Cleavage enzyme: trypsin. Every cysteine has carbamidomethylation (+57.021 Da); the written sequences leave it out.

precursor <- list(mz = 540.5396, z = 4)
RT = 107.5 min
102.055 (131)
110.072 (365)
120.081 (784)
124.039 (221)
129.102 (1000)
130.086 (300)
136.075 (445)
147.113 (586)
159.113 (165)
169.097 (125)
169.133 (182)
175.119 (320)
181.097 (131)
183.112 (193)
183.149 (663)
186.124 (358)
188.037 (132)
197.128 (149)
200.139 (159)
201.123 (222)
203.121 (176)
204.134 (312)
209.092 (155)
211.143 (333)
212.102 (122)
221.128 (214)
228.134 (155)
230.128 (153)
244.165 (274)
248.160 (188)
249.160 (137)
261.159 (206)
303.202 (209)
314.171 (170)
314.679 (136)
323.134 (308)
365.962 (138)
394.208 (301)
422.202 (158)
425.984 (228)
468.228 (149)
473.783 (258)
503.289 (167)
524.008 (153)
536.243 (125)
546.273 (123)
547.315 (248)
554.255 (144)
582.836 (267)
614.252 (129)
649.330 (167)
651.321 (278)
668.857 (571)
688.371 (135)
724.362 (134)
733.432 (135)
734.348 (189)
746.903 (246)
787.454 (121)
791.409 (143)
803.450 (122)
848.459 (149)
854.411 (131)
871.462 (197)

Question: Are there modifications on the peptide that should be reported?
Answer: No, nothing to report.

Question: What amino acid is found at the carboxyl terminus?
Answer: K, that is, lysine.

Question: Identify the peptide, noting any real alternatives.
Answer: EPNVNLGVGDAFGRPPHVVGK
P(correct): 0.99
Could also be: nothing close

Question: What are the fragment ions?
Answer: 129.102 y1-H2O; 120.081 imm(F); 147.113 y1; 668.857 y13^2; 110.072 imm(H); 186.124 y2-H2O; 204.134 y2; 323.134 b3-H2O; 130.086 y1-NH3; 582.836 y11^2; 473.783 y9^2; 547.315 y10^2; 746.903 y15^2; 303.202 y3; 649.330 b6-H2O; 422.202 b4-H2O; 209.092 b2-H2O; 554.255 b5; 733.432 y7; 724.362 b7; 102.055 a1; 536.243 b5-H2O; 803.450 y16^2